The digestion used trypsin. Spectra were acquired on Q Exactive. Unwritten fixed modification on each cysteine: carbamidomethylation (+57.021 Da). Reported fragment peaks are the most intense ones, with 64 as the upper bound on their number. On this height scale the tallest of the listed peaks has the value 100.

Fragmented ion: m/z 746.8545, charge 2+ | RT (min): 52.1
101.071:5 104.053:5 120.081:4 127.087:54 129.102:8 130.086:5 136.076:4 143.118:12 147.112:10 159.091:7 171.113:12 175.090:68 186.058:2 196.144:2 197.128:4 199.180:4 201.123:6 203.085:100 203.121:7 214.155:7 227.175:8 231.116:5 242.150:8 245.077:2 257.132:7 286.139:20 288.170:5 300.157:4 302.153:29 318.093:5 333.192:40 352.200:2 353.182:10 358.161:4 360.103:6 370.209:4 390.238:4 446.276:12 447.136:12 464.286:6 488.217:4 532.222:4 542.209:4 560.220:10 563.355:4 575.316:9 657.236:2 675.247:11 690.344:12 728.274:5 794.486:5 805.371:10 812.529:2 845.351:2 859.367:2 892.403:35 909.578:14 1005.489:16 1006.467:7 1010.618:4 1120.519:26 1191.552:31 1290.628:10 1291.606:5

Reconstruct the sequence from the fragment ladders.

The precursor ion at m/z 746.8545 carries charge 2+, so its neutral mass is 1491.694 Da.

We read the y series from the C-terminus, starting from water plus a proton (19.018):
y1 147.112: +128.094 = K
y2 333.192: +186.080 = W
y3 446.276: +113.084 = L/I
y4 575.316: +129.040 = E
y5 690.344: +115.028 = D
y6 805.371: +115.027 = D
y7 892.403: +87.032 = S
y8 1005.489: +113.086 = L/I
y9 1120.519: +115.030 = D
y10 1191.552: +71.033 = A
y11 1290.628: +99.076 = V
From the final y ion to the full peptide (MH+): 202.07 = a gap that could be A + M, or D + S

Reading the b ions from the N-terminus, with a proton (1.007) as the start:
b2 203.085: +202.078 = a gap that could be A + M, or D + S, or T + T
b3 302.153: +99.068 = V
b 488.217: +186.064 = a gap that could be W, or A + D, or E + G

These singly charged ions give only part of the sequence: [202.078 Da]VADLSDDELWK. Each L may be isoleucine.

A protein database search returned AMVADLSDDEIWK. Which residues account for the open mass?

AM weighs 202.078, for the gap of 202.078.
The peptide's calculated mass is 1491.692 Da.

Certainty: 0.99
Annotated peaks: {"147.112": "y1", "333.192": "y2", "446.276": "y3", "575.316": "y4", "690.344": "y5", "805.371": "y6", "892.403": "y7", "1005.489": "y8", "1120.519": "y9", "1191.552": "y10", "1290.628": "y11", "203.085": "b2", "302.153": "b3", "488.217": "b5", "129.102": "y1-H2O", "130.086": "y1-NH3", "175.090": "a2", "143.118": "internal VA-CO", "171.113": "internal VA", "201.123": "internal LS", "203.121": "internal MV-CO", "231.116": "internal MV", "245.077": "internal DE", "286.139": "internal VAD", "300.157": "internal ADL", "318.093": "internal SDD", "358.161": "internal DEI", "360.103": "internal DDE", "447.136": "internal SDDE", "104.053": "imm M", "159.091": "imm W"}